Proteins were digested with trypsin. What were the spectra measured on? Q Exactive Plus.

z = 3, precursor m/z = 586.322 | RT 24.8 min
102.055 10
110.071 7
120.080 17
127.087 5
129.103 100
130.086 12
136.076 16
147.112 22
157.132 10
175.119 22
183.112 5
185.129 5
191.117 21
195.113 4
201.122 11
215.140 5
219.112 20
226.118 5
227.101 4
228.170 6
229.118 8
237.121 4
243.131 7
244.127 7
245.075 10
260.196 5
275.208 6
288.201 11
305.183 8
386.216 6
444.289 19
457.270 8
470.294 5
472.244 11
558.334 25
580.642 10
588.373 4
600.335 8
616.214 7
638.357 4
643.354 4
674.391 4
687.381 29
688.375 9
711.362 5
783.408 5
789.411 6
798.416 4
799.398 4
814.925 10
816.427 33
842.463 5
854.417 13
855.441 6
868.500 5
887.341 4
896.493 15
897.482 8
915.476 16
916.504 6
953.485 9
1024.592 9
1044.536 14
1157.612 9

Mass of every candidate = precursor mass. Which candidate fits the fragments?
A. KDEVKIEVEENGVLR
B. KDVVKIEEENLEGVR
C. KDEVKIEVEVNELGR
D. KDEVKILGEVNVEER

A, that is, KDEVKIEVEENGVLR.

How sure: secure, 99%
Identified fragments:
175.119,y(1)
288.201,y(2)
444.289,y(4)
558.334,y(5)
687.381,y(6)
816.427,y(7)
915.476,y(8)
1044.536,y(9)
1157.612,y(10)
643.354,y(11)++
814.925,y(14)++
244.127,b(2)
472.244,b(4)
600.335,b(5)
842.463,b(7)
798.416,y(7)-H2O
799.398,y(7)-NH3
897.482,y(8)-H2O
226.118,b(2)-H2O
227.101,b(2)-NH3
783.408,b(14)-NH3++
580.642,precursor-NH3+++
470.294,int EVKI
102.055,Imm-E